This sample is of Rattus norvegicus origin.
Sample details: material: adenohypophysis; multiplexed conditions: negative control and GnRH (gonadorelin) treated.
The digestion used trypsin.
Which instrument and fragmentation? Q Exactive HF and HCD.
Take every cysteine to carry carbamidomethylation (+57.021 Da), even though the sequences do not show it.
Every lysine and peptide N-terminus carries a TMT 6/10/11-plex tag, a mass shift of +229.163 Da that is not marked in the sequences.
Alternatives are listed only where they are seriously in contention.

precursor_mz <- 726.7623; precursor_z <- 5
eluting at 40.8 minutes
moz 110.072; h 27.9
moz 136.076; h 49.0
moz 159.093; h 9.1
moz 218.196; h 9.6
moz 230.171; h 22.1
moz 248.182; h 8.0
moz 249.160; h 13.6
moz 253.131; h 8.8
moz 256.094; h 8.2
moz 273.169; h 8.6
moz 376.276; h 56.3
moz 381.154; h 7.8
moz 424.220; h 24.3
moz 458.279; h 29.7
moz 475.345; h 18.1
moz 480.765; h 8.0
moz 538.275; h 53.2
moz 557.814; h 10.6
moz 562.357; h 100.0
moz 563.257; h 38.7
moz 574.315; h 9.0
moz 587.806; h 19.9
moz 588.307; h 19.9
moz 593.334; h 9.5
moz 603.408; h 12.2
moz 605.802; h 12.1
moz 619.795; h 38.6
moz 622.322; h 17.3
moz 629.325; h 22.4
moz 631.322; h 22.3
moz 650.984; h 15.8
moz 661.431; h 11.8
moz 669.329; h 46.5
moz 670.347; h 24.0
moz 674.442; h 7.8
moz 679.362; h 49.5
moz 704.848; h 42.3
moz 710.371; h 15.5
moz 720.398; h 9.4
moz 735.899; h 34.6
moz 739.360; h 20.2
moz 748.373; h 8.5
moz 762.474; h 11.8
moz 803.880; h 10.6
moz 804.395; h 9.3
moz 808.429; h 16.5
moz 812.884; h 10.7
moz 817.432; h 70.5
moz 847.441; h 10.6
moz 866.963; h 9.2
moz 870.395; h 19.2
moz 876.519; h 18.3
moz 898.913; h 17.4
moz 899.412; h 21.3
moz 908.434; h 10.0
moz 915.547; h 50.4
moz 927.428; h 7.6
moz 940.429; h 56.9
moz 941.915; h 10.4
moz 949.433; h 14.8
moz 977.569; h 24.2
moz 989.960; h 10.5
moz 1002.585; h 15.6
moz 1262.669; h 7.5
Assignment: HFDM(+15.99)PHDIVASEDGTVYIGDAHTNTVWK (0.99)
Modifications: oxidation on M4; Calculated mass: 3628.7662 Da; Explained intensity: 68%; Protein match: Peptidylglycine alpha-amidating monooxygenase (Pam, P14925); Location: 781-808; Precursor neutral mass: 3628.775 Da; Stretches of unproven order: H1-D3, M4-D7, G19-D20
Fragment annotation:
m/z 110.07: Imm-H
m/z 136.08: Imm-Y
m/z 159.09: Imm-W
m/z 230.17: whole tag
m/z 273.17: y2-NH3^2
m/z 376.28: y1
m/z 381.15: internal-GDAH
m/z 480.77: y6-NH3^2
m/z 557.81: y7^2
m/z 562.36: y2
m/z 563.26: b7^2
m/z 593.33: y8^2
m/z 619.80: b8^2
m/z 629.33: b3
m/z 661.43: y3
m/z 669.33: b9^2
m/z 670.35: y10-H2O^2
m/z 679.36: y10^2
m/z 704.85: b10^2
m/z 735.90: y11^2
m/z 739.36: b11-H2O^2
m/z 748.37: b11^2
m/z 762.47: y4
m/z 803.88: b12-H2O^2
m/z 808.43: y12-H2O^2
m/z 812.88: b12^2
m/z 817.43: y12^2
m/z 866.96: y13^2
m/z 870.40: b13^2
m/z 876.52: y5
m/z 898.91: b14^2
m/z 899.41: b14^2 M+1
m/z 940.43: b15-H2O^2
m/z 949.43: b15^2
m/z 977.57: y6
m/z 989.96: b16-H2O^2